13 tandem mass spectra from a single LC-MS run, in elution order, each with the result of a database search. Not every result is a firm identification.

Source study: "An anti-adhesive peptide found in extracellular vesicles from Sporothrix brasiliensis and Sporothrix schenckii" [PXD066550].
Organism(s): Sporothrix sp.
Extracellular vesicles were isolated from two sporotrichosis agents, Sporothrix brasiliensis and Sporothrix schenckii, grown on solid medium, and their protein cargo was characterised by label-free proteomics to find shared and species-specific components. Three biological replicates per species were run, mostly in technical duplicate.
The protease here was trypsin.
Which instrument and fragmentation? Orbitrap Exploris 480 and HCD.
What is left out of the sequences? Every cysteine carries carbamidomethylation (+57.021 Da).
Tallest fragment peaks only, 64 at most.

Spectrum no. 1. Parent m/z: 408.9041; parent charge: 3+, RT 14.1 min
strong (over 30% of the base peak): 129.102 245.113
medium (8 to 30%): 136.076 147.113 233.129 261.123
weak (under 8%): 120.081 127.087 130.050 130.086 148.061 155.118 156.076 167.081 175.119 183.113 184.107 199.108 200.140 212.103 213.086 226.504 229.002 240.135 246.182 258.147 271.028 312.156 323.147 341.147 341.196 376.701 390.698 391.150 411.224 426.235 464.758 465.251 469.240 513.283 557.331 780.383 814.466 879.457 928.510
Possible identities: {"AKPNEKPDVVK": 0.90}
Precursor mass error: +2.5 ppm
Intensity explained: 29%
Protein match: Ribosomal protein S15 (RPS15, A0ABP0BRX5)
Residues: 75-85
Matched peaks: 129.102: y1-18, 147.113: y1, 513.283: y9^2, 130.086: y1-17, 557.331: y5, 200.140: b2, 246.182: y2, 928.510: y8, 814.466: y7, 464.758: y8^2, 183.113: b2-17

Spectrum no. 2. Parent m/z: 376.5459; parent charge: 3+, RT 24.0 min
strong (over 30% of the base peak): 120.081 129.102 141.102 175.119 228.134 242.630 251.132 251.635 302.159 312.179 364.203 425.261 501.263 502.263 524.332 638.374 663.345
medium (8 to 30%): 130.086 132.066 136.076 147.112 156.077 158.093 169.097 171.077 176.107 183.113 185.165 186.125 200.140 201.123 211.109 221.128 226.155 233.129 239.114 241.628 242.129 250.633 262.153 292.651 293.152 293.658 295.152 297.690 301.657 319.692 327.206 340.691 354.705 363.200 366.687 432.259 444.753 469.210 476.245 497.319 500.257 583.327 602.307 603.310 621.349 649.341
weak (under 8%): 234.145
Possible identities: {"PAAPKPNFASK": 0.75}
Matched peaks: 129.102: y1-18, 120.081: imm(F), 141.102: a2, 663.345: y6, 147.112: y1, 130.086: y1-17, 169.097: b2, 444.753: y8^2, 234.145: y2

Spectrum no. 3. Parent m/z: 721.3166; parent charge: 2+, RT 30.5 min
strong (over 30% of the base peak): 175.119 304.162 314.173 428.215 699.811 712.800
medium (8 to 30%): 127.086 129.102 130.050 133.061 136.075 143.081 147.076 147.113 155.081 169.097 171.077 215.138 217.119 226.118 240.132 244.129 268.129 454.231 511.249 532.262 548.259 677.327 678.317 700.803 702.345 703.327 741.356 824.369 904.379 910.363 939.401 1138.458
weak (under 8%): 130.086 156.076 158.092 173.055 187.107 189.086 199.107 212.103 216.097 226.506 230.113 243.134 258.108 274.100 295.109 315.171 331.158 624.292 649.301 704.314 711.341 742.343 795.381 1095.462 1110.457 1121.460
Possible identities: {"(+43.01)-TSDRDYEVEER": 0.60}
Matched peaks: 712.800: precursor-17^2, 175.119: y1, 304.162: y2, 548.259: y8^2, 824.369: y6, 136.075: imm(Y), 1138.458: b9, 939.401: y7, 910.363: b7, 331.158: y5^2, 158.092: y1-17, 1121.460: b9-17

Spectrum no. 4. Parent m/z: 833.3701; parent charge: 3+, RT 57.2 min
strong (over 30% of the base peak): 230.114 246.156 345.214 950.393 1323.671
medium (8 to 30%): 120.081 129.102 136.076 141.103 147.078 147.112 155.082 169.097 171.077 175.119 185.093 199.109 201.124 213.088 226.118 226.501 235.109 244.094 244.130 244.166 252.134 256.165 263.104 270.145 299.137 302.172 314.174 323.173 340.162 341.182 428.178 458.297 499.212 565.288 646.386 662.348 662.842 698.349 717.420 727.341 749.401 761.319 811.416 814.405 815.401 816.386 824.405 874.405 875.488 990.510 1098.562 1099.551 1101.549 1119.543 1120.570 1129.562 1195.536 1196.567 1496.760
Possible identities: none found

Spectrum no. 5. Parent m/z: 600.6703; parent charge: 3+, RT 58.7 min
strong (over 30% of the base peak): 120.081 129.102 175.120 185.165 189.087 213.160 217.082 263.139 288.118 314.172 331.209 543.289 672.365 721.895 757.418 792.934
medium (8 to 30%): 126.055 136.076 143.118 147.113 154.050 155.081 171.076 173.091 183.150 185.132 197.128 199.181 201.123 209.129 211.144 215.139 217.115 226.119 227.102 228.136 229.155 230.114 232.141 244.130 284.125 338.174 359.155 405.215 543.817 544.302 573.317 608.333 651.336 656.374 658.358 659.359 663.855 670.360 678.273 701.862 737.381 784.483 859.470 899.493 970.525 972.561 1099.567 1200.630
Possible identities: {"VLIATTTEADKIPDGVR picked at isotope +1": 0.99}
Intensity explained: 28%
Matched peaks: 185.165: a2, 263.139: y5-18^2, 213.160: b2, 543.289: y5, 175.120: y1, 331.209: y3, 737.381: y14^2, 701.862: y13^2, 970.525: y9, 656.374: y6, 1200.630: y11, 1099.567: y10, 651.336: y12^2, 899.493: y8

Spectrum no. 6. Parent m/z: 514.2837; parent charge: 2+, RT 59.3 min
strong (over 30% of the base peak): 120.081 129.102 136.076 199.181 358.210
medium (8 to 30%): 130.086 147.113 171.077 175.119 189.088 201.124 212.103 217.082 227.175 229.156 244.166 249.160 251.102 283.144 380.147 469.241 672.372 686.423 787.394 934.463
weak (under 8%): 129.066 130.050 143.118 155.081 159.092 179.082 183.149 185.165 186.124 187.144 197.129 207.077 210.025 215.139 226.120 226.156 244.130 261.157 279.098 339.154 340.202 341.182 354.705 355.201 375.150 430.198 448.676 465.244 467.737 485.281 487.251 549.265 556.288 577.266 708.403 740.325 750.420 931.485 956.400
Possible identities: {"(+43.01)-YLHVVEPK": 0.70}
Matched peaks: 136.076: imm(Y), 129.102: y1-18, 244.166: y2, 147.113: y1, 130.086: y1-17, 179.082: a1, 354.705: y6^2, 355.201: y3-18, 465.244: int(HVVE), 207.077: b1, 708.403: y6, 226.156: y2-18, 556.288: b4

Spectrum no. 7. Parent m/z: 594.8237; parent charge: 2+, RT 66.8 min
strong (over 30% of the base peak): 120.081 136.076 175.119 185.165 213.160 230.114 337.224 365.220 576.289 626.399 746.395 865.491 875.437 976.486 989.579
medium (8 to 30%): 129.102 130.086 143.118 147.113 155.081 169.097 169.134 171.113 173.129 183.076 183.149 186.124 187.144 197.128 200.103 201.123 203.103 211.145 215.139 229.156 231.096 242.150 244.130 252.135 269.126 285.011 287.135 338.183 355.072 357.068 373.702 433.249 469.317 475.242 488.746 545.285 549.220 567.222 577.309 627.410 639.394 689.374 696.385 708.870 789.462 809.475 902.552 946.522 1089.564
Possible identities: {"VLTEGITHYR": 0.99}
Precursor mass error: +2.5 ppm
Intensity explained: 38%
Protein match: Vacuolar protein sorting/targeting protein 10 (VPS10, A0ABP0C6M1)
Residues: 99-108
Matched peaks: 185.165: a2, 976.486: y8, 746.395: y6, 213.160: b2, 875.437: y7, 175.119: y1, 136.076: imm(Y), 576.289: y4, 488.746: y8^2, 338.183: y2, 1089.564: y9, 475.242: y3, 689.374: y5, 373.702: y6^2, 545.285: y9^2

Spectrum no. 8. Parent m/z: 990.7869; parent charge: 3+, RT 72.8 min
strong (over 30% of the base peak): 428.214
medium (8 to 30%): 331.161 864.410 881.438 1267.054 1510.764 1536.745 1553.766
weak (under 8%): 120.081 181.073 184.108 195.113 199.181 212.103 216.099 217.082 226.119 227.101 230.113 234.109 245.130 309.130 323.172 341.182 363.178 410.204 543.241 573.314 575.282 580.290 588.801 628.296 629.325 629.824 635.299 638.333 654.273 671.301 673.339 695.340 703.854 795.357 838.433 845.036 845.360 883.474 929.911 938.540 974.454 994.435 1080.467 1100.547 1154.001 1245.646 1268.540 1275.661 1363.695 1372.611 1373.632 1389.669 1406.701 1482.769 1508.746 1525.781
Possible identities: unassigned

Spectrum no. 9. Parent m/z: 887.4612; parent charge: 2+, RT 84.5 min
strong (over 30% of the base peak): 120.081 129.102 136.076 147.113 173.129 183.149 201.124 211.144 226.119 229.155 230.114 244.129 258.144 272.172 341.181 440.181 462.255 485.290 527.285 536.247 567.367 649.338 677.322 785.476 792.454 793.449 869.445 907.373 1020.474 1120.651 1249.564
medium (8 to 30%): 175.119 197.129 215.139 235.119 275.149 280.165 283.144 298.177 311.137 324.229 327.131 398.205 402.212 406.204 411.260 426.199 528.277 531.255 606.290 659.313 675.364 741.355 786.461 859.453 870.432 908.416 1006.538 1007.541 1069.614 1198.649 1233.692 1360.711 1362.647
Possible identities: {"ISPILTQIGEDAEMQK picked at isotope +1": 0.99}
Intensity explained: 22%
Protein match: Eukaryotic translation initiation factor 3 subunit A (TIF32, A0ABP0D7U4)
Residues: 447-462
Matched peaks: 129.102: y1-18, 907.373: y8, 1249.564: y11, 201.124: b2, 173.129: a2, 1020.474: y9, 147.113: y1, 258.144: y2-17, 1362.647: y12, 280.165: b3-18, 298.177: b3, 406.204: y3, 606.290: y5, 411.260: b4

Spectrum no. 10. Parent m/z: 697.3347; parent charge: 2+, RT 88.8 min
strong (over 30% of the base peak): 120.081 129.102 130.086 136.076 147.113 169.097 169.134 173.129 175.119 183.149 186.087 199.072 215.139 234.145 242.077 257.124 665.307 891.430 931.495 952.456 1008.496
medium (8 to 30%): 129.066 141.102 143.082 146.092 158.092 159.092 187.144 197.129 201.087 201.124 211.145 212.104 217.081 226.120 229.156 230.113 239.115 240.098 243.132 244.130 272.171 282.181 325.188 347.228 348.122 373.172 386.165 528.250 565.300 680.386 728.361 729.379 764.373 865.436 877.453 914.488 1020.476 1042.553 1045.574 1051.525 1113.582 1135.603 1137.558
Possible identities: {"(+43.01)-AAAEMLVHSYMK": 0.60}
Matched peaks: 136.076: imm(Y), 186.087: b2, 129.102: y1-18, 147.113: y1, 257.124: b3, 665.307: y5, 130.086: y1-17, 1008.496: y8, 386.165: b4, 1137.558: y9, 877.453: y7, 764.373: y6, 528.250: y4, 239.115: b3-18, 158.092: a2

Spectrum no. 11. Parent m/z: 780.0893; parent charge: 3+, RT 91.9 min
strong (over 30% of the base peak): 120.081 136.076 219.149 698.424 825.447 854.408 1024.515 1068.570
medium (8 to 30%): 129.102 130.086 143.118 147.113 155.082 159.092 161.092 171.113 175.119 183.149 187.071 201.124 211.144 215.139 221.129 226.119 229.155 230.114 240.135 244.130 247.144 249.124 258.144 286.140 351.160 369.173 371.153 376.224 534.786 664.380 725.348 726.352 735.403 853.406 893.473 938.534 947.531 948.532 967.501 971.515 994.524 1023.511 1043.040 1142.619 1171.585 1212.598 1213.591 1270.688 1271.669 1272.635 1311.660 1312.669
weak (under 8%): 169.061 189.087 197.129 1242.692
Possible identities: {"RPLETVD(+14.02)LFGQPGTDPVDVLR": 0.20, "RPLE(+14.02)TVDLFGQPGTDPVDVLR": 0.10, "R(+14.02)PLETVDLFGQPGTDPVDVLR": 0.05}
Localization is not certain.
Matched peaks, taking the likeliest candidate: 120.081: imm(F), 825.447: b7, 698.424: y6, 1068.570: y10, 938.534: b8, 175.119: y1, 534.786: y10^2, 1270.688: b11, 1043.040: y19^2, 240.135: b4-17^2, 1142.619: b10, 971.515: y9, 967.501: b18-18^2, 1242.692: a11

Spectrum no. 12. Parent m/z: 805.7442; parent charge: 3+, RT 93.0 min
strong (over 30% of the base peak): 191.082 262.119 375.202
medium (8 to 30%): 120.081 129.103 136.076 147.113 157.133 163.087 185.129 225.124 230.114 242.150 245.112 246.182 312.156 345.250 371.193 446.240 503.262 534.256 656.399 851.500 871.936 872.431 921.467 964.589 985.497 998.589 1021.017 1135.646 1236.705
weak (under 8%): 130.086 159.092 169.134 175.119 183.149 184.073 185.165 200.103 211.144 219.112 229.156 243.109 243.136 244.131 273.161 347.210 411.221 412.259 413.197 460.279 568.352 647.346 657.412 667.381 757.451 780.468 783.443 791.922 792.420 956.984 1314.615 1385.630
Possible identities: {"(+43.01)-FALAGAVCCSVTHGALTPVDVVK": 0.90}
Precursor mass error: +0.9 ppm
Intensity explained: 69%
Matched peaks: 262.119: b2, 191.082: b1, 375.202: b3, 163.087: a1, 120.081: imm(F), 985.497: y19^2, 656.399: y6, 312.156: int(PVD), 147.113: y1, 1021.017: y20^2, 998.589: y10, 872.431: y16^2 13C, 129.103: y1-18, 242.150: int(LAG), 871.936: y16^2, 446.240: b4, 246.182: y2, 1236.705: y12, 503.262: b5, 921.467: y17^2, 345.250: y3, 157.133: int(AL-28), 185.129: int(AL), 1135.646: y11, 460.279: y4, 757.451: y7, 130.086: y1-17, 347.210: a3, 956.984: y18^2, 229.156: y2-17, 792.420: y15^2 13C, 411.221: int(PVDV), 200.103: int(AGA), 791.922: y15^2

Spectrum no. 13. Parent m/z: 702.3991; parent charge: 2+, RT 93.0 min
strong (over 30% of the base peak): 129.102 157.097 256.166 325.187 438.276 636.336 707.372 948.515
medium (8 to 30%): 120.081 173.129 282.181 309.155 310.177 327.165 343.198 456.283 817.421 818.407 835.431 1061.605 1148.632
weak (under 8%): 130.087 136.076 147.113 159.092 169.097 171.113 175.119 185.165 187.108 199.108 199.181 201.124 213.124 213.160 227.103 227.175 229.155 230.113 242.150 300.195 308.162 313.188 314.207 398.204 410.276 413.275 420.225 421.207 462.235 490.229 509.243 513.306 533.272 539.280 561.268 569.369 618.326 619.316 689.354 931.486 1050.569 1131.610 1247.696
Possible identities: {"(+43.01)-IVSILQAPTQYK": 0.90}
Precursor mass error: +1.2 ppm
Intensity explained: 92%
Protein match: Ribosomal 40S subunit protein S18B (RPS18, A0ABP0BFE0)
Residues: 69-80
Matched peaks: 325.187: b3-18, 636.336: y5, 129.102: a1, 157.097: b1, 707.372: y6, 948.515: y8, 438.276: b4-18, 256.166: b2, 343.198: b3, 818.407: y7-17, 282.181: int(VSI-18), 835.431: y7, 1148.632: y10, 327.165: int(PTQ), 310.177: y2, 456.283: b4, 173.129: int(SI-28), 817.421: y7-18, 309.155: int(PTQ-18), 1061.605: y9, 201.124: int(SI), 147.113: y1, 1247.696: y11, 398.204: int(QAPT), 242.150: int(LQ), 539.280: y4, 618.326: y5-18, 421.207: y3-17, 931.486: y8-17, 569.369: b5, 199.181: int(IL-28), 300.195: int(VSI), 490.229: int(PTQY), 420.225: y3-18, 130.087: y1-17, 230.113: int(TQ), 136.076: imm(Y), 187.108: int(VS), 227.175: int(IL), 169.097: int(AP), 313.188: int(LQA), 171.113: int(PT-28), 1131.610: y10-17, 314.207: int(SIL), 413.275: int(VSIL), 199.108: int(PT)